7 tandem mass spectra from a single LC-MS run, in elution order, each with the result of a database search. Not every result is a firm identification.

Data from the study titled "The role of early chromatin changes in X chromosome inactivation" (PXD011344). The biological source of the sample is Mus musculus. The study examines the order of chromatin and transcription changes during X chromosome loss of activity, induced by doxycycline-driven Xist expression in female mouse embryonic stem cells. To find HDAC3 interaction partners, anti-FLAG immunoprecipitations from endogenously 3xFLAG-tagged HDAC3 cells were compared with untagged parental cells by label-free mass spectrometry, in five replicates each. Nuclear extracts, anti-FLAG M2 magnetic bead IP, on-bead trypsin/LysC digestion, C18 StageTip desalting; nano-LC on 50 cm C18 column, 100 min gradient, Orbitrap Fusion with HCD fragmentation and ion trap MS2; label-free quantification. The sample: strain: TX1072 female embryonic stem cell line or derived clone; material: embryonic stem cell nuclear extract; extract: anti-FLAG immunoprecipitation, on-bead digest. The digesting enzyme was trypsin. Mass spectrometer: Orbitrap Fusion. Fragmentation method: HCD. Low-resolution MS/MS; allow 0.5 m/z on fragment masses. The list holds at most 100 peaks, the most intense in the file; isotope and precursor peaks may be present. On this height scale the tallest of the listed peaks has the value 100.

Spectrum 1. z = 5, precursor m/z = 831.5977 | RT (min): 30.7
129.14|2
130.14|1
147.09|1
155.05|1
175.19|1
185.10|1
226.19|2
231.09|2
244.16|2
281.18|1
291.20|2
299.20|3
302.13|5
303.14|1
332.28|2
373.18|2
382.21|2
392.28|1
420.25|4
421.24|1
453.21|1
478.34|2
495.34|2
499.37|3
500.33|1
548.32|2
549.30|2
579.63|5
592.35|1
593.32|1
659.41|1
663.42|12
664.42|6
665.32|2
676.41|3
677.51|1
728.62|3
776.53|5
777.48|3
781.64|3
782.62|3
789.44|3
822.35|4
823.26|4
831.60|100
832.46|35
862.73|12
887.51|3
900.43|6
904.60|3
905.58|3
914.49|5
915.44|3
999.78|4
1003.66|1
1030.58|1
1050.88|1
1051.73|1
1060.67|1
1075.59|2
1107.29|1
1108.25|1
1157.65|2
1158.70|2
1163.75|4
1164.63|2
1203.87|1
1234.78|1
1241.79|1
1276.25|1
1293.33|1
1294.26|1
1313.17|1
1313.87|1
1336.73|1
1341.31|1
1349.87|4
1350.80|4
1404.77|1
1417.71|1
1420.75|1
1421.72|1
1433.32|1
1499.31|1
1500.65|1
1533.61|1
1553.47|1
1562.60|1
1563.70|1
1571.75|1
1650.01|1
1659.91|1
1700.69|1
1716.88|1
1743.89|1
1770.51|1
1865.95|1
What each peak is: 147.09 y1 +K; 244.16 y2 +P; 495.34 y5 +GGH; 663.42 y7 +PA; 332.28 y7^2; 776.53 y8 +L; 904.60 y9 +Q; 1003.66 y10 +V; 1060.67 y11 +G; 1157.65 y12 +P; 579.63 y12^2; 728.62 y15^2 +PSN; 782.62 y24^3; 1241.79 y25^2 +H; 1107.29 y32^3; 231.09 b2 +DD; 302.13 b3 +A; 373.18 b4 +A; 862.73 b24^3; 1349.87 b25^2 +L; 900.43 b25^3; 1336.73 b39^3; 129.14 y1-H2O; 226.19 y2-H2O; 420.25 y4-H2O; 478.34 y5-NH3; 548.32 y6-H2O; 549.30 y6-NH3; 887.51 y9-NH3; 421.24 y4-H2O iso1; 664.42 y7 iso1; 1158.70 y12 iso1
Rank 1: DDAAPN(+0.98)LHSEARQHEHGTNQSSVCLPSNPGVQLPAGGHPK (40%) / DDAAPNLHSEARQHEHGTNQSSVCLPSNPGVQLPAGGHPK with an M+1 precursor (15%) / DDAAPNLHSEARQHEHGTN(+0.98)QSSVCLPSNPGVQLPAGGHPK (10%) / DDAAPNLHSEARQ(+0.98)HEHGTNQSSVCLPSNPGVQLPAGGHPK (10%)
Deamidation and a 13C precursor both add about 1 Da.

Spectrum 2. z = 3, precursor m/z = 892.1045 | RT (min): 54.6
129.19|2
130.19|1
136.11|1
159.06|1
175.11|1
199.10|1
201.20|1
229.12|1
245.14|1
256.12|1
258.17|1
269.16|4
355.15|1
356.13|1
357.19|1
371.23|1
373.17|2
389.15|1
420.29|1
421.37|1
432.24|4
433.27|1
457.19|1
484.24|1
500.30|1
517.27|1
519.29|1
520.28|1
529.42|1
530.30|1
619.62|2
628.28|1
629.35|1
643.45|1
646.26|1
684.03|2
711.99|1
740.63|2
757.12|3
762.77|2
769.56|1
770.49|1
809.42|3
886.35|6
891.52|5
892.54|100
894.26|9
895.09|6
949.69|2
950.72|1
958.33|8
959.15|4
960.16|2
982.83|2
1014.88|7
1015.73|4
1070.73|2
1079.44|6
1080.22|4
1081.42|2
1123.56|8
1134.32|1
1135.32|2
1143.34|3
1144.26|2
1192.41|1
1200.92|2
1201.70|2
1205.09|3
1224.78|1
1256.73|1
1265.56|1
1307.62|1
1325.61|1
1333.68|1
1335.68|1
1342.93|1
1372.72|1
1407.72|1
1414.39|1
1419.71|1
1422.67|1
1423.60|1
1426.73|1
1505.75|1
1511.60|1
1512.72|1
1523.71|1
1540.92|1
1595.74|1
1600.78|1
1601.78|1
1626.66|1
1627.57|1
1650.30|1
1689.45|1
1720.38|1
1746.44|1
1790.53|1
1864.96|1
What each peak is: 175.11 y1 +R; 269.16 y4^2 +NFT; 484.24 y8^2; 809.42 y13^2; 958.33 y16^2 +QGL; 1014.88 y17^2 +L; 1079.44 y18^2 +E; 1143.34 y19^2 +Q; 762.77 y19^3; 1200.92 y20^2 +D; 1265.56 y21^2 +E; 389.15 b4; 517.27 b5 +Q; 646.26 b6 +E; 529.42 b10^2; 1307.62 b12 +HL; 258.17 y2-H2O; 519.29 y4-H2O; 1070.73 y18-H2O^2; 1256.73 y21-H2O^2; 256.12 b3-H2O; 500.30 b5-NH3; 628.28 b6-H2O; 629.35 b6-NH3; 894.26 b16-H2O^2 or y15^2; 886.35 p-H2O^3; 136.11 immonium Y
Rank 1: GSEDQELQGLHLERN(+0.98)PAVYNFTR (75%) / GSEDQELQGLHLERNPAVYNFTR with an M+1 precursor (10%)
Deamidation and a 13C precursor both add about 1 Da.

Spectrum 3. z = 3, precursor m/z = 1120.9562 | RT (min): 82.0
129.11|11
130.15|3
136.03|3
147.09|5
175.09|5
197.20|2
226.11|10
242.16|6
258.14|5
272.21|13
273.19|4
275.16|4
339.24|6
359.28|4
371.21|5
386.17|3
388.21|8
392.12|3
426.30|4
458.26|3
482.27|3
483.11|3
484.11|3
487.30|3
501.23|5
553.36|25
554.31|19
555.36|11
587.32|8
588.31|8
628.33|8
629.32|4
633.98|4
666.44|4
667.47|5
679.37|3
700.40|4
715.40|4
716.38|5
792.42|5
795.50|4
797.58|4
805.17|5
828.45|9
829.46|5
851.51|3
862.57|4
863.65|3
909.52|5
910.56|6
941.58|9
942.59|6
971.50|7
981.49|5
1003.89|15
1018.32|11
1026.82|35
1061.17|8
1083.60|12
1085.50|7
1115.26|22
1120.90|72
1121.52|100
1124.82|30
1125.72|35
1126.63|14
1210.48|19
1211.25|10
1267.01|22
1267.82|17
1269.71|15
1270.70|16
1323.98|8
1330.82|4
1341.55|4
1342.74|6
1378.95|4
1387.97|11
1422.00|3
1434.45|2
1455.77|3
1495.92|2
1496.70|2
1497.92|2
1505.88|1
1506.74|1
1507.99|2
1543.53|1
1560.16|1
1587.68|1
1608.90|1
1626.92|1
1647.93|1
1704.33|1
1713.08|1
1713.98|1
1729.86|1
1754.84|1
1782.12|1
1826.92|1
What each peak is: 147.09 y1 +K; 275.16 y2 +Q; 388.21 y3 +L; 501.23 y4 +I; 588.31 y5 +S; 633.98 y11^2; 1608.90 y14 +QTI; 805.17 y14^2; 862.57 y15^2 +D; 1061.17 y19^2; 1210.48 y22^2 +AIN(+0.98); 1323.98 y24^2 +IL; 1387.97 y25^2 +Q; 1495.92 y27^2 +TD; 1083.60 y29^3 +KE; 242.16 b2 +LK; 371.21 b3 +E; 587.32 b5 +TD; 715.40 b6 +Q; 828.45 b7 +I; 941.58 b8 +L; 1125.72 b10 +AI; 1330.82 b24^2; 129.11 y1-H2O; 258.14 y2-NH3; 1506.74 b14-H2O; 1507.99 b14-NH3; 1422.00 b26-H2O^2; 1267.01 y11 or y23^2; 1115.26 p-H2O^3; 829.46 b7 iso1; 942.59 b8 iso1; 1126.63 b10 iso1
Rank 1: LKETDQILAIN(+0.98)GQVLDQTITHQQAISILQK (60%) / LKETDQILAINGQVLDQTITHQQAISILQK with an M+1 precursor (10%) / LKETDQ(+0.98)ILAINGQVLDQTITHQQAISILQK (5%)

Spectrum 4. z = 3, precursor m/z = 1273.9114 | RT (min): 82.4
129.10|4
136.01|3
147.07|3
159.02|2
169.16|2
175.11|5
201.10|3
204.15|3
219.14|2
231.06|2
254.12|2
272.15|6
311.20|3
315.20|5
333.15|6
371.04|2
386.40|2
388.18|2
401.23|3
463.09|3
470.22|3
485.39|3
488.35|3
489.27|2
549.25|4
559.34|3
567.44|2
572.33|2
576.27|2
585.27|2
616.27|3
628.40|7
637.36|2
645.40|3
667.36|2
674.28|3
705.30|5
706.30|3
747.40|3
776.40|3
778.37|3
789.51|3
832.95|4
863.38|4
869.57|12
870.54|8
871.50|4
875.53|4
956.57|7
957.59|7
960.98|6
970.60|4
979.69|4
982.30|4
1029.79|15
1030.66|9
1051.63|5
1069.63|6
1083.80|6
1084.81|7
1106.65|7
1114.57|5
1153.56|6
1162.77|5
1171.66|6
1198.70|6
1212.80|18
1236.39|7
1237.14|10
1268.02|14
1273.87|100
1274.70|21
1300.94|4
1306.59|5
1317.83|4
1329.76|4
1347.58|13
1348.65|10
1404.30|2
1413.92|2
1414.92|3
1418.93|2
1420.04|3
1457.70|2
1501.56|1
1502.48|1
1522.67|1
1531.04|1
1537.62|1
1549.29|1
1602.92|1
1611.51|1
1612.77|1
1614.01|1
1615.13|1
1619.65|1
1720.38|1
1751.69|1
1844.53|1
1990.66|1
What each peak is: 147.07 y1 +K; 204.15 y2 +G; 549.25 y5 +SEE; 705.30 y7 +GV; 776.40 y8 +A; 863.38 y9 +S; 1106.65 y11 +GW; 1347.58 y14 +PGS; 674.28 y14^2; 1614.01 y29^2; 219.14 b2 +FA; 1114.57 b18^2; 1236.39 b20^2 +LM; 1522.67 b26^2; 129.10 y1-H2O; 201.10 b2-H2O; 576.27 b5-NH3; 159.02 immonium W; 706.30 y7 iso1; 1348.65 y14 iso1
Rank 1: FANMEEFINEDKQEMEKNLMPGSGWSAGVSEEGK with an M+1 precursor (65%) / FAN(+0.98)MEEFINEDKQEMEKNLMPGSGWSAGVSEEGK (15%)
Deamidation and a 13C precursor both add about 1 Da.

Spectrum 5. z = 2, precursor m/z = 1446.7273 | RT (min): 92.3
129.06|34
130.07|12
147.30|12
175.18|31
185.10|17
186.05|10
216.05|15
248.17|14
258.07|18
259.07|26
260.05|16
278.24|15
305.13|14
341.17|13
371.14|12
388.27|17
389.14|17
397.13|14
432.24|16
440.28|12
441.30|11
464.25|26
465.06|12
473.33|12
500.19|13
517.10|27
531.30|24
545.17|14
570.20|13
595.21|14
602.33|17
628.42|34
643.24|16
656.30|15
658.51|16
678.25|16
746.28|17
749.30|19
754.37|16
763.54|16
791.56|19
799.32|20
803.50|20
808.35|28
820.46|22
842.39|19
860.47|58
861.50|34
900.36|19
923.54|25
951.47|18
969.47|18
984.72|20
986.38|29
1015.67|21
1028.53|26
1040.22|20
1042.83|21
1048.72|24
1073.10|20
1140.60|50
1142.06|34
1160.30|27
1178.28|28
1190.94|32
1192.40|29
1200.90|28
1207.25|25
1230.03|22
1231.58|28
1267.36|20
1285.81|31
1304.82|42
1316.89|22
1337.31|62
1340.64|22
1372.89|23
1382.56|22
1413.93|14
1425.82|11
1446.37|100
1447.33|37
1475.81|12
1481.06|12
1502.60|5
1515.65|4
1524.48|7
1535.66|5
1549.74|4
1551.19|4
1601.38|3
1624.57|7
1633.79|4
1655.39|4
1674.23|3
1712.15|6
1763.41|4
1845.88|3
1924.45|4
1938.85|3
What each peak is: 175.18 y1 +R; 500.19 y4 +LLV; 628.42 y5 +Q; 842.39 y7 +TI; 1340.64 y11; 1316.89 y22^2; 1382.56 y23^2 +M; 389.14 b3 +QME; 799.32 b7; 1337.31 b11; 371.14 b3-H2O
Rank 1: QMEDGHTLFDYDVRLNDTIQLLVR with an M+1 precursor (40%)

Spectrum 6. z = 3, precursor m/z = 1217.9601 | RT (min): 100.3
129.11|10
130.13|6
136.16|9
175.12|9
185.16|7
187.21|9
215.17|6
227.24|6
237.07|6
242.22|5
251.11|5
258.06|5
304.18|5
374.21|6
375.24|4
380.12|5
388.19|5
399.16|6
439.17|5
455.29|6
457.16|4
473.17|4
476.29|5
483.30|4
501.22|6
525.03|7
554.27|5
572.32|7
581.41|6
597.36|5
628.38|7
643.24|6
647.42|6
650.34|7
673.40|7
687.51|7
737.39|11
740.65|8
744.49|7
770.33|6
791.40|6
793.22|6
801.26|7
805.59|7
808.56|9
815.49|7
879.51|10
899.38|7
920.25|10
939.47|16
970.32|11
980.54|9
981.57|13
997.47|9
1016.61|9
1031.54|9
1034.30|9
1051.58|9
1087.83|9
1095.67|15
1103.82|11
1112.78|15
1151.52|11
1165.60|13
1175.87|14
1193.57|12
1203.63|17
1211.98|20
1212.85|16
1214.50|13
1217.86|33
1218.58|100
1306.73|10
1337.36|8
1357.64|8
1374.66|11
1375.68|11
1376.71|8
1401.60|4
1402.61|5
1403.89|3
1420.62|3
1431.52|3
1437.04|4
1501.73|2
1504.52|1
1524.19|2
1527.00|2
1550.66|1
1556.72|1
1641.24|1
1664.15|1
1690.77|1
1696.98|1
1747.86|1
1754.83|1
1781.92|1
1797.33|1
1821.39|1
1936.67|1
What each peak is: 175.12 y1 +R; 374.21 y3 +KA; 673.40 y6 +LAD; 1203.63 y11; 1374.66 y13 +GN; 744.49 y14^2 +L; 572.32 y16^3 +LL; 1103.82 y30^3; 215.17 b2 +TI; 457.16 b4 +QN; 980.54 b8; 920.25 b16^2; 1696.98 y16-NH3; 439.17 b4-H2O; 554.27 b5-NH3; 187.21 a2; 1211.98 p-H2O^3; 1375.68 y13 iso1
Rank 1: TIQNNFFDSSKQEAIDVLLLGNTLNSDLADKAR with an M+1 precursor (55%) / TIQNN(+0.98)FFDSSKQEAIDVLLLGNTLNSDLADKAR (30%)
Deamidation and a 13C precursor both add about 1 Da.

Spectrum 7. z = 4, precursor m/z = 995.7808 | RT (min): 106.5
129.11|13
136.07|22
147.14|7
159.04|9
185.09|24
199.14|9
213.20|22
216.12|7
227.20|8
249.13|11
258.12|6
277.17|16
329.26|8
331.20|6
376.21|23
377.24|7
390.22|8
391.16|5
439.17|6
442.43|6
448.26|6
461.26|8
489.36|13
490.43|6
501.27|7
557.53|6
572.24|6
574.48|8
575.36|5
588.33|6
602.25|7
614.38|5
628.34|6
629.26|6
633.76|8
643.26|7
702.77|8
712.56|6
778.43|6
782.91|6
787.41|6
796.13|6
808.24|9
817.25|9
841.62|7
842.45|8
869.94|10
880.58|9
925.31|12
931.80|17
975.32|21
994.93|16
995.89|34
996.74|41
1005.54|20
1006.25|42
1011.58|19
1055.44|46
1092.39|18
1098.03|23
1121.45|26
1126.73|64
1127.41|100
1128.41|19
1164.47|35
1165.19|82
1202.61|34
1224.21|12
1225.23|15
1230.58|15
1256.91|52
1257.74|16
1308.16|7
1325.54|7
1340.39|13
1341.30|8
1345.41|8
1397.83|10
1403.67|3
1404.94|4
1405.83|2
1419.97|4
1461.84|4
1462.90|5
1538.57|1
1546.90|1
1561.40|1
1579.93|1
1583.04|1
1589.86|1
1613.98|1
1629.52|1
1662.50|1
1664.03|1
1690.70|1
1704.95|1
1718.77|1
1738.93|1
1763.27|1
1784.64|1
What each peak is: 147.14 y1 +K; 448.26 y4 +STL; 1403.67 y12; 702.77 y12^2; 1589.86 y14 +SV; 782.91 y20^3; 1224.21 y21^2 +T; 1126.73 y29^3; 1164.47 y30^3 +L; 213.20 b2 +VL; 376.21 b3 +Y; 489.36 b4 +L; 602.25 b5 +L; 129.11 y1-H2O; 185.09 a2; 574.48 a5; 817.25 b7 or b14^2; 1230.58 b21-NH3^2 or b21-H2O^2; 136.07 immonium Y; 377.24 b3 iso1
Rank 1: VLYLLSQLQQSQMTEKQLEESVSEKEQQLLSTLK with an M+1 precursor (35%) / VLYLLSQLQQSQMTEKQLEESVSEKEQ(+0.98)QLLSTLK (25%) / VLYLLSQLQQSQMTEKQLEESVSEKEQQ(+0.98)LLSTLK (25%)